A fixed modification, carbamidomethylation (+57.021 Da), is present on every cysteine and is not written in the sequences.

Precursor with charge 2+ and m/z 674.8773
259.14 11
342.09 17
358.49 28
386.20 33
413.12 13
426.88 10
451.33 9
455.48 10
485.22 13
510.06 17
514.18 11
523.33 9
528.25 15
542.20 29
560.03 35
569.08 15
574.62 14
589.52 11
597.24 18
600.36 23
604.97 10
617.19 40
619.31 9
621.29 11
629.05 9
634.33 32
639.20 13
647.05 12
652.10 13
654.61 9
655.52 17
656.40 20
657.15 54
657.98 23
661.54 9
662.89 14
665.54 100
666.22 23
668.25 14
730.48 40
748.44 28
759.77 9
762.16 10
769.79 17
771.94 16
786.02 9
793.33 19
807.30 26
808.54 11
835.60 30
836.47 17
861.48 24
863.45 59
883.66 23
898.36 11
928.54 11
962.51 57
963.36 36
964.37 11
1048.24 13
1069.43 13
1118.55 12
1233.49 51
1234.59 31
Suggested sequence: LLDISPPVGAGNVP
How sure: 99%
PTMs: none; Theoretical neutral mass: 1347.7398 Da; Matched intensity: 27%; Bonds covered: 6 of 13; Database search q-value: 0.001; Protein match: Thioredoxin domain-containing protein (KP509_14G084200, A0A8T2TEW9); Residues: 205-218; Order taken from the database: L1-D3, I4-S5, P7-V8, G9-A10, G11-V13
Fragment assignments:
259.14 11 ?
342.09 17 b3+
358.49 28 ?
386.20 33 y4+
413.12 13 ?
426.88 10 ?
451.33 9 ?
455.48 10 ?
485.22 13 ?
510.06 17 ?
514.18 11 y6+
523.33 9 ?
528.25 15 ?
542.20 29 b5+
560.03 35 ?
569.08 15 ?
574.62 14 ?
589.52 11 ?
597.24 18 ?
600.36 23 ?
604.97 10 ?
617.19 40 ?
619.31 9 ?
621.29 11 b6-H2O+
629.05 9 ?
634.33 32 ?
639.20 13 b6+
647.05 12 ?
652.10 13 ?
654.61 9 ?
655.52 17 ?
656.40 20 ?
657.15 54 ?
657.98 23 ?
661.54 9 ?
662.89 14 ?
665.54 100 precursor-H2O++
666.22 23 ?
668.25 14 ?
730.48 40 ?
748.44 28 ?
759.77 9 ?
762.16 10 ?
769.79 17 ?
771.94 16 ?
786.02 9 ?
793.33 19 ?
807.30 26 y9+
808.54 11 ?
835.60 30 b8+
836.47 17 b8+ iso1
861.48 24 ?
863.45 59 ?
883.66 23 ?
898.36 11 ?
928.54 11 ?
962.51 57 ?
963.36 36 ?
964.37 11 ?
1048.24 13 ?
1069.43 13 ?
1118.55 12 ?
1233.49 51 b13+
1234.59 31 b13+ iso1

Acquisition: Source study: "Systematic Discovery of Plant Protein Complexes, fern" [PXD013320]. This sample is of Ceratopteris richardii origin. Experimental condition: run type: fraction series; material: frond extract; extract: native extract, size exclusion chromatography. The sample was digested using trypsin. Note that the instrument was Orbitrap Fusion. Fragments were measured at unit resolution, so match them within 0.5 m/z.